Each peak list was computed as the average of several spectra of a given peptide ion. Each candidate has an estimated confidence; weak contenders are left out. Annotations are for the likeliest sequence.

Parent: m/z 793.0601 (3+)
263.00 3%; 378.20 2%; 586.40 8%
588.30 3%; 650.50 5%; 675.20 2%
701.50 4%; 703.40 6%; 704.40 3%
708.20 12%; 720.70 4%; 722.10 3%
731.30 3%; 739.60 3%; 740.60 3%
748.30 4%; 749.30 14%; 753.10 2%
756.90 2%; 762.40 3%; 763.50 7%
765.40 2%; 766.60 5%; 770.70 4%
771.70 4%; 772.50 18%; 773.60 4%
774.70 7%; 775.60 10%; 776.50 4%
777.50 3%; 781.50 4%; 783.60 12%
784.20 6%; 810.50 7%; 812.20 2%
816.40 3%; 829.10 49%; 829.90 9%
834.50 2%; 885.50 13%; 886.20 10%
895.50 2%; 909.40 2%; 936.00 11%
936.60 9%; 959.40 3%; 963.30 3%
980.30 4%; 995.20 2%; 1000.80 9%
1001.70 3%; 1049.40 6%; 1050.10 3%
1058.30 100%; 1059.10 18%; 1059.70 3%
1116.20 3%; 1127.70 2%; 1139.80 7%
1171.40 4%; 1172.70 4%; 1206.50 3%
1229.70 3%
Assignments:
- y(5), 588.30
- y(6), 701.50
- y(10)++, 586.40
- y(11)++, 650.50
- y(12)++, 708.20
- y(13)++, 772.50
- y(14)++, 829.10
- y(15)++, 885.50
- y(16)++, 936.00
- y(17)++, 1000.80
- y(18)++, 1058.30
- y(19)++, 1139.80
- b(2), 263.00
- b(3), 378.20
- b(7), 834.50
- b(10), 1206.50
- b(15)++, 895.50
- b(17)++, 995.20
- b(18)++, 1059.70
- b(19)++, 1116.20
- b(6)-H2O, 703.40
- b(7)-H2O, 816.40
- b(6)-H2O isotope, 704.40
Rank 1: VYDETIIEDKPDEELQAELK [firm, 99%]
PTMs: none | Monoisotopic mass: 2376.1584 Da | Intensity explained: 57% | Protein match: Brix domain-containing protein C4F8.04 (SPAC4F8.04, O14180) | Residues: 60-79 | Protein's organism: Schizosaccharomyces pombe | Order not fixed by the main ion series: P11-E14, Q16-A17

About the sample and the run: Species: Schizosaccharomyces pombe. Note that fragmentation was by CID. Fragment masses are of low resolution, good to about 0.5 m/z.